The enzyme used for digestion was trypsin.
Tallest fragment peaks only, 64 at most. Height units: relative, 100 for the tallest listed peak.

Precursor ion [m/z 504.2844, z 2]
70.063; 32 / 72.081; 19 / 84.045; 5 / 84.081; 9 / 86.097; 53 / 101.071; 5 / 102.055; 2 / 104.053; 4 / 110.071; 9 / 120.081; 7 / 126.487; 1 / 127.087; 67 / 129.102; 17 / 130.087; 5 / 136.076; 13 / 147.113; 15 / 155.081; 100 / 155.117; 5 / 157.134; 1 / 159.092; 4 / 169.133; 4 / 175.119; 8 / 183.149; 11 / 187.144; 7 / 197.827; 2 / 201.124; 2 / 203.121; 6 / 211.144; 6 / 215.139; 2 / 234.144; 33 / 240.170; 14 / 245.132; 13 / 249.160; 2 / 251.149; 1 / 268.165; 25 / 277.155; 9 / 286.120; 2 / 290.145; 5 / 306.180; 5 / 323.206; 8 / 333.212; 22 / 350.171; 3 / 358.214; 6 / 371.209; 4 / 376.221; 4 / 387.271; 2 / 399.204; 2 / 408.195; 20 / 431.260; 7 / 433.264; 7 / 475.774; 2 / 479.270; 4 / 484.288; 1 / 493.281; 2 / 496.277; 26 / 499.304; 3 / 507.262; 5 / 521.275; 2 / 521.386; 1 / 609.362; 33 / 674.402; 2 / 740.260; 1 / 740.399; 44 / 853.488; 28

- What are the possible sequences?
  GPLMLYVSK 99%

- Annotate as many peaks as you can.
  Imm-P: 70.063
Imm-V: 72.081
Imm-K-17: 84.081
Imm-L/I: 86.097
Imm-M: 104.053
a2: 127.087
y1-18: 129.102
y1-17: 130.087
Imm-Y: 136.076
y1: 147.113
b2: 155.081
int. PL-28: 183.149
int. PL: 211.144
y2: 234.144
a3: 240.170
int. LM: 245.132
int. LY-28: 249.160
b3: 268.165
int. LY: 277.155
y3: 333.212
int. YVS: 350.171
int. LML: 358.214
a4: 371.209
int. LYV: 376.221
b4: 399.204
int. MLY: 408.195
y8^2: 475.774
y4: 496.277
int. MLYV: 507.262
int. LMLY: 521.275
y5: 609.362
y6: 740.399
y7: 853.488

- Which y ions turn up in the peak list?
  y1, y2, y3, y4, y5, y6, y7 and y8.

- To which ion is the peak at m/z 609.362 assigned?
  The identity of the m/z 609.362 peak is y5: the last 5 residues (LYVSK), charge 1+.

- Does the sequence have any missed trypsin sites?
  None were missed.